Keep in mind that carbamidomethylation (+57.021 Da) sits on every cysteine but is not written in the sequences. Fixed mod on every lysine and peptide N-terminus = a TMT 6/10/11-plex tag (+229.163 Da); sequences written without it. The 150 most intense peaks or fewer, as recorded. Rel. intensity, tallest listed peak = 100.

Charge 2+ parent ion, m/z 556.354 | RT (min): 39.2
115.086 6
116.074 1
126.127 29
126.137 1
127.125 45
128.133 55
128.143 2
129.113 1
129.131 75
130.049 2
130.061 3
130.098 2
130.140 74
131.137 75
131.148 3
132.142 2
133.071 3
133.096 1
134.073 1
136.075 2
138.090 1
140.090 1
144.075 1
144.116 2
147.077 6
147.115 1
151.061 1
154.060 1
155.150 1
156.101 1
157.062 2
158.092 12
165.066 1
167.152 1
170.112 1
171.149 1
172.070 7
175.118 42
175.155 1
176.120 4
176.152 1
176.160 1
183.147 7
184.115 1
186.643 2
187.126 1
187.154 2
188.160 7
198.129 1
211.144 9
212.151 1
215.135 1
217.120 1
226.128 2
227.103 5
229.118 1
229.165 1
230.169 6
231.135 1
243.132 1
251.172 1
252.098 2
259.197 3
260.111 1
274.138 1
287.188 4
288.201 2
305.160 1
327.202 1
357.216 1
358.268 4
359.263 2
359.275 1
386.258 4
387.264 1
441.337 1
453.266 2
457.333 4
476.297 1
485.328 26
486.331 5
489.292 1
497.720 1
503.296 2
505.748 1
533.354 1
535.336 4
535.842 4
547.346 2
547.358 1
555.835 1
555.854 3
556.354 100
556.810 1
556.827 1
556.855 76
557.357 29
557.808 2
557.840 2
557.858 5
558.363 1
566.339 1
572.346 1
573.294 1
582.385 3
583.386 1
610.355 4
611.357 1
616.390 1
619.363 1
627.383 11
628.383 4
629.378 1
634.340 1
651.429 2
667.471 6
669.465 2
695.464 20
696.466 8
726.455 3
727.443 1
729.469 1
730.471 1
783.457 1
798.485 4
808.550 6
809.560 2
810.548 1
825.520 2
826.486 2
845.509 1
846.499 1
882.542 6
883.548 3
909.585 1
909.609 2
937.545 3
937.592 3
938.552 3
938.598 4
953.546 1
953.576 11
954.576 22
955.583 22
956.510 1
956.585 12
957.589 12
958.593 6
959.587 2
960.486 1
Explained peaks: reporter ion 126.127, reporter ion 126.137, reporter ion 127.125, reporter ion 128.133, reporter ion 128.143, imm(R) 129.113, reporter ion 129.131, reporter ion 130.140, reporter ion 131.137, reporter ion 131.148, reporter ion+i 132.142, y1-NH3 158.092, y1 175.118, y1+i 176.120, int(PL) 211.144, whole tag 230.169, int(LE) 243.132, a1 259.197, b1 287.188, a2 358.268, b2 386.258, b2+i 387.264, a3 457.333, b3 485.328, b3+i 486.331, p-H2O²⁺ 547.346, p²⁺ 556.354, p²⁺+i 556.855, p²⁺+2i 557.357, p²⁺+3i 557.858, b4 582.385, b4+i 583.386, y5-NH3 610.355, y5-NH3+i 611.357, y5 627.383, y5+i 628.383, a5 667.471, b5 695.464, b5+i 696.466, y6 726.455, b6 808.550, b6+i 809.560, y7 825.520, b7 937.592, b7+i 938.598
Peptide matches:
1. GVVPLLER, probability 0.99
Modified residues: only the fixed ones | Molecular formula: C48[13C]4H91N12[15N]O13 | Monoisotopic mass: 1110.6964 Da | Explained intensity: 74% | Order not fixed by the main ion series: none

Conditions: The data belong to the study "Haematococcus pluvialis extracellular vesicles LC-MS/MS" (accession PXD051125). Experimental condition: organism: Haematococcus pluvialis; material: extracellular vesicles from culture medium; treatment: high light (350 µmol/m2/s) and sodium acetate (45 mM) stress; extract: exosome protein extraction kit, tryptic peptides; method: TMT labelling, HPLC fractionation, LC-MS/MS. The proteins had been digested by trypsin.